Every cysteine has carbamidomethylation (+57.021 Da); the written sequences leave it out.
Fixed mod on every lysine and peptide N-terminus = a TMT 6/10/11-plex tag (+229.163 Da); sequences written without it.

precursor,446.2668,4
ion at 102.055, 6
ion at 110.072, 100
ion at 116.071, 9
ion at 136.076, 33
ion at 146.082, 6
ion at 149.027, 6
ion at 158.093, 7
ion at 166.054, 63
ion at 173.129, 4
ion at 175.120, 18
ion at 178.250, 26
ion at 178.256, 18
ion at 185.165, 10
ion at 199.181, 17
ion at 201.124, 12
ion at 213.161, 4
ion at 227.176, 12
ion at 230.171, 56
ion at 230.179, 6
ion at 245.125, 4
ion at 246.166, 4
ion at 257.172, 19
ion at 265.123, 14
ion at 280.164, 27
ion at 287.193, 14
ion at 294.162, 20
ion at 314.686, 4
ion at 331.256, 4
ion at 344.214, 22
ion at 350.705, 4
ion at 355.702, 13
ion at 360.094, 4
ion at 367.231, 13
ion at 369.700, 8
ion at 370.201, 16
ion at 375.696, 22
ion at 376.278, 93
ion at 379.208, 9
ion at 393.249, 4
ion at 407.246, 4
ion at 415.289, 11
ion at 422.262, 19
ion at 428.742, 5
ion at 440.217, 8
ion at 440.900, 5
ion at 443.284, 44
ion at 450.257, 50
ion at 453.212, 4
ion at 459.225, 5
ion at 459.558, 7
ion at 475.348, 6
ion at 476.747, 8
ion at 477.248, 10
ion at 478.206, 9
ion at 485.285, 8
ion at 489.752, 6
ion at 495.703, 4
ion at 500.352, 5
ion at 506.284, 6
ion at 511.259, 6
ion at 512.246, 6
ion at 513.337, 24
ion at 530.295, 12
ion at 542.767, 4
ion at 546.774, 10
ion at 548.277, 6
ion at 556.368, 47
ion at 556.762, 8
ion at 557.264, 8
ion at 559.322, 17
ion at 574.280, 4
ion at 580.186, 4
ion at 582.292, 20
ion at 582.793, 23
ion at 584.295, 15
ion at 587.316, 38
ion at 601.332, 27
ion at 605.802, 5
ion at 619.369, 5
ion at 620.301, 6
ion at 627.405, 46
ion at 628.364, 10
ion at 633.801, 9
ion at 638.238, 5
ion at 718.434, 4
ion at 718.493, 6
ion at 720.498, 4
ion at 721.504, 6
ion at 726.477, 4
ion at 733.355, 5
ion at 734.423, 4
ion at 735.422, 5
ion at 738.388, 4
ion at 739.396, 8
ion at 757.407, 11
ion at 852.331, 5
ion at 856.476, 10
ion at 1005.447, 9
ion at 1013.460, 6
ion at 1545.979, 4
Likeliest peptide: GYHIILVEDHK
Match probability: 99%
Elemental formula: C77[13C]8H134N18[15N]2O21
Precursor mass error: +7.8 ppm
Bonds covered: 10 of 10
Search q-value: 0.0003
Protein match: peptidylprolyl isomerase (Dhaf_0132, B8FZB8)
Position in protein: 253-263
Species: Desulfitobacterium hafniense
Assigned peaks: 102.055 imm. E, 110.072 imm. H, 136.076 imm. Y, 230.171 tag ion, 257.172 y(2)++, 287.193 b(1)+, 294.162 b(3)++, 314.686 y(3)++, 350.705 b(4)++, 370.201 y(4)-H2O++, 376.278 y(1)+, 379.208 y(4)++, 407.246 b(5)++, 422.262 a(2)+, 428.742 y(5)++, 450.257 b(2)+, 485.285 y(6)++, 513.337 y(2)+, 559.322 a(3)+, 587.316 b(3)+, 628.364 y(3)+, 739.396 y(4)-H2O+, 757.407 y(4)+, 856.476 y(5)+

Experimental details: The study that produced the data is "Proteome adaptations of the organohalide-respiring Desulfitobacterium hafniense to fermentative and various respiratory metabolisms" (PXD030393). Origin (species): Desulfitobacterium hafniense DCB-2. Sample conditions: strain: DCB-2; material: cells; extract: OFF-Gel peptide fraction; fraction: 08. Enzyme used for proteolysis: trypsin. The instrument was Orbitrap Fusion Lumos, and the fragmentation method was HCD.